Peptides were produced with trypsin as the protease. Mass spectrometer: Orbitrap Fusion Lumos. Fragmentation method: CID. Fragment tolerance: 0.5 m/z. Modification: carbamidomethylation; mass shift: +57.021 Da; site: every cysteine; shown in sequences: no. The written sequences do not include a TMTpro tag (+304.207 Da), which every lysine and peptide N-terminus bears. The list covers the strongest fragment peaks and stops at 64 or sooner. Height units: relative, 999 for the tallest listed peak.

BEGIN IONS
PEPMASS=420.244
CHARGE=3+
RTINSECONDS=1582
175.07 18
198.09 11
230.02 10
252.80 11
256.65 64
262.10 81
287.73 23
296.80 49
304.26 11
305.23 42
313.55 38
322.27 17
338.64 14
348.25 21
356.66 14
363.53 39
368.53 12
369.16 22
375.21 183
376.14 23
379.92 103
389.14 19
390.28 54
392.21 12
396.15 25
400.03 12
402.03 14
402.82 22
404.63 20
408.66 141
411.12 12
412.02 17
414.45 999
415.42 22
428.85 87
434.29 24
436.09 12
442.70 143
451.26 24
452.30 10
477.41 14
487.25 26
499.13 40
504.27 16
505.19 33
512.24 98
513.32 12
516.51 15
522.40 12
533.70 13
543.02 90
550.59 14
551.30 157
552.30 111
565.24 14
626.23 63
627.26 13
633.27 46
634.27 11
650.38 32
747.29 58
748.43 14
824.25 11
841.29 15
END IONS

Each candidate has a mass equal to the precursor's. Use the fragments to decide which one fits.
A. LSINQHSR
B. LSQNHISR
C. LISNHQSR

(B)
Compare the matched b and y ions: 6 for A, 14 for B and 6 for C.

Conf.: near certain, 99%
Assigned peaks: y4^2+ = 256.65; y2 = 262.10; y5^2+ = 313.55; y3 = 375.21; y3 isotope = 376.14; a1 = 390.28; precursor-18^3+ = 414.45; b5^2+ = 442.70; b2-18 = 487.25; b6^2+ = 499.13; b2 = 505.19; y4 = 512.24; y4 isotope = 513.32; b7^2+ = 543.02; y5 = 626.23; y5 isotope = 627.26; b3 = 633.27; b3 isotope = 634.27; b4 = 747.29; b4 isotope = 748.43